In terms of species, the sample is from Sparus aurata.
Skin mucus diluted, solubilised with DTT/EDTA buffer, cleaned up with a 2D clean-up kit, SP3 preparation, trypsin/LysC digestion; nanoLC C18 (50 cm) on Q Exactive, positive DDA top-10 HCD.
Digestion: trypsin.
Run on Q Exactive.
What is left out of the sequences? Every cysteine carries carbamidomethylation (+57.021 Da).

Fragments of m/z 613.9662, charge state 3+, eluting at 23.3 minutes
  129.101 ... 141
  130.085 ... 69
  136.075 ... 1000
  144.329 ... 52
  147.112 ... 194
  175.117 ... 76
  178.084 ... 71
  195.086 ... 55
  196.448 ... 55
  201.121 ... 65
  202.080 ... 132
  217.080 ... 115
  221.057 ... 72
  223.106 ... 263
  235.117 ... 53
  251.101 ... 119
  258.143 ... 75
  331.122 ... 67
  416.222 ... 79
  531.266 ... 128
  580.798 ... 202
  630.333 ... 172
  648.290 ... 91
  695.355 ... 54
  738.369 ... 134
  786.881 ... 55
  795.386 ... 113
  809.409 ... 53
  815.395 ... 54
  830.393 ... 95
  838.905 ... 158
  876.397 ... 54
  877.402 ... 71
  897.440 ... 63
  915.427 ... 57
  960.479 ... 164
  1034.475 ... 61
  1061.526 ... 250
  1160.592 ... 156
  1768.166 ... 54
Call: YSNSEVVTGSGRQEAQK (confident, 99%)
Molecular formula: C75H122N24O30
Mass error: +0.5 ppm
Explained intensity: 77%
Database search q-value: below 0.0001
Source protein: Cytoplasmic FMR1-interacting protein (CYFIP1, A0A671VRQ2)
Taxon: Sparus aurata
Measured neutral mass: 1838.877 Da
Fragment annotation:
  129.101 ... 141 y1-H2O
  130.085 ... 69 y1-NH3
  136.075 ... 1000 Y immonium
  144.329 ... 52 none
  147.112 ... 194 y1
  175.117 ... 76 none
  178.084 ... 71 none
  195.086 ... 55 none
  196.448 ... 55 none
  201.121 ... 65 int VT
  202.080 ... 132 int SN
  217.080 ... 115 int SE
  221.057 ... 72 none
  223.106 ... 263 a2
  235.117 ... 53 none
  251.101 ... 119 b2
  258.143 ... 75 y2-NH3
  331.122 ... 67 int NSE
  416.222 ... 79 none
  531.266 ... 128 y10++
  580.798 ... 202 y11++
  630.333 ... 172 y12++
  648.290 ... 91 none
  695.355 ... 54 none
  738.369 ... 134 y14++
  786.881 ... 55 y15-NH3++
  795.386 ... 113 y15++
  809.409 ... 53 none
  815.395 ... 54 none
  830.393 ... 95 y16-NH3++
  838.905 ... 158 y16++
  876.397 ... 54 none
  877.402 ... 71 none
  897.440 ... 63 none
  915.427 ... 57 none
  960.479 ... 164 y9
  1034.475 ... 61 none
  1061.526 ... 250 y10
  1160.592 ... 156 y11
  1768.166 ... 54 none